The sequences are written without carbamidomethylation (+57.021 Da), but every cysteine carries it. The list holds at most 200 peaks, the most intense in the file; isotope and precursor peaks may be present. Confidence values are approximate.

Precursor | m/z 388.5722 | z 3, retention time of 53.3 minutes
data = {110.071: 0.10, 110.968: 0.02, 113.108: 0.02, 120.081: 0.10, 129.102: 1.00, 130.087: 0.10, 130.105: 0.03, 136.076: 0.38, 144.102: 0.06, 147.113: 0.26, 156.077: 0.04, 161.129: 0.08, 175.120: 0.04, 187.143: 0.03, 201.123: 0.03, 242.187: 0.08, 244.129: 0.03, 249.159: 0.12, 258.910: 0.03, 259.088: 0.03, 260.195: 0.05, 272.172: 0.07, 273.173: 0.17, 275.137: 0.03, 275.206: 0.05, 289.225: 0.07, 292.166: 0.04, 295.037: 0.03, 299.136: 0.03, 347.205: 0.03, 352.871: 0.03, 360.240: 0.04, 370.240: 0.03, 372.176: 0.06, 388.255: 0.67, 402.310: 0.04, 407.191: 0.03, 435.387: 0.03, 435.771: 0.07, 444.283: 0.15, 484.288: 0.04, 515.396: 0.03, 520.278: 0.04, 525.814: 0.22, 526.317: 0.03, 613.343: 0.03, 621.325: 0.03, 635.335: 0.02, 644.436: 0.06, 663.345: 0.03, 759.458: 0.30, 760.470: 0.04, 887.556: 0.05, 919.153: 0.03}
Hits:
- LYKDEIIK(+14.02)K	0.80
- LYKDE(+14.02)IIKK	0.10
The site of the modification is ambiguous.
Source protein: Dihydrolipoyllysine-residue succinyltransferase component of 2-oxoglutarate dehydrogenase complex, mitochondrial (KGD2, P19262)
Residues: 278-286
Taxon: Saccharomyces cerevisiae
Precursor neutral mass: 1162.695 Da
Fragment ions under the best match:
  129.10 y1-H2O
  130.09 y1-NH3
  130.11 y1-H2O 13C
  136.08 immonium Y
  147.11 y1
  244.13 int(KD)
  249.16 a2
  289.23 y2
  292.17 int(YK)
  402.31 y3
  407.19 int(YKD)
  435.77 y7-NH3(2+)
  444.28 y7(2+)
  515.40 y4
  520.28 b4
  525.81 y8(2+)
  526.32 y8(2+) 13C
  644.44 y5
  759.46 y6
  887.56 y7

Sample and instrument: Species of origin: Saccharomyces cerevisiae. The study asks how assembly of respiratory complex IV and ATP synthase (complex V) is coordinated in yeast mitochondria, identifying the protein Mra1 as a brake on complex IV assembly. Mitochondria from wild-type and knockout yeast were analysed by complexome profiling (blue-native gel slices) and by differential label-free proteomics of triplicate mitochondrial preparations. Digestion of the proteins employed trypsin. Acquisition was done on Orbitrap Exploris 480.